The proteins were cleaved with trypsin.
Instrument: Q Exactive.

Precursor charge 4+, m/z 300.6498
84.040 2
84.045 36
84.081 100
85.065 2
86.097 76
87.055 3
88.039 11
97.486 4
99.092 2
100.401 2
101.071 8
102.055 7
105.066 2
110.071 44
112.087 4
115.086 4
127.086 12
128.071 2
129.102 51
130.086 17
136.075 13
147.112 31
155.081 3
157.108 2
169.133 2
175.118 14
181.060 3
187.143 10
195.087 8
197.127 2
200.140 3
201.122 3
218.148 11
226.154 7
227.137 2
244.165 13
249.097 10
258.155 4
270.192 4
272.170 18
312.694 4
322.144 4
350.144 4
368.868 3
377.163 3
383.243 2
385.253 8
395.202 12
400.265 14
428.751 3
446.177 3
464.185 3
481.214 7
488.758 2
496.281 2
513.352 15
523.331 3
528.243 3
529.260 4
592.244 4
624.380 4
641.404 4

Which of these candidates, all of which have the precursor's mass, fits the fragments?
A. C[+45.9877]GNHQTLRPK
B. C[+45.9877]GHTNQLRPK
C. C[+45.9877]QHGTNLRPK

Option: B; peptide: C[+45.9877]GHTNQLRPK. The b and y ion matches total 4 for A, 6 for B and 4 for C.

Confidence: secure
Peak labels:
- imm Q-NH3, 84.05
- imm K-NH3, 84.08
- imm L/I, 86.10
- imm N, 87.06
- imm Q, 101.07
- imm H, 110.07
- imm R-NH3, 112.09
- y1-H2O, 129.10
- y1-NH3, 130.09
- y1, 147.11
- y2-H2O, 226.15
- y2-NH3, 227.14
- y2, 244.17
- y5-NH3++, 312.69
- y3-NH3, 383.24
- y3, 400.27
- y7++, 428.75
- internal-HTNQ, 481.21
- y4, 513.35
- y5-NH3, 624.38
- y5, 641.40